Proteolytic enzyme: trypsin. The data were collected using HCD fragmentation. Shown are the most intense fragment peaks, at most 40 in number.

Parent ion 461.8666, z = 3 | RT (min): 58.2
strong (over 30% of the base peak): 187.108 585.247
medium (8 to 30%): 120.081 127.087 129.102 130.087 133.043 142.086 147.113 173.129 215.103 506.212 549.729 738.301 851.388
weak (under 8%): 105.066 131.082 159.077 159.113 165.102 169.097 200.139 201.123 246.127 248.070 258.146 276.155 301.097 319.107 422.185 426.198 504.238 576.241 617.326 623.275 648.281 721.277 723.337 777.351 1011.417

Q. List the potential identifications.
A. DVASC[Carbamidomethyl]IDRC[Carbamidomethyl]C[Carbamidomethyl]K
P(correct): 0.99

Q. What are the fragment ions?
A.
129.102 y1-H2O
130.087 y1-NH3
131.082 AS-CO internal
133.043 imm C(cam)
147.113 y1
159.077 AS internal
187.108 a2
215.103 b2
248.070 SC[Carbamidomethyl] internal
258.146 a3
301.097 ASC[Carbamidomethyl]-H2O internal
319.107 ASC[Carbamidomethyl] internal
426.198 y6++
506.212 y7++
549.729 y8++
576.241 y9-H2O++
585.247 y9++
623.275 y4
721.277 y5-NH3
738.301 y5
851.388 y6
1011.417 y7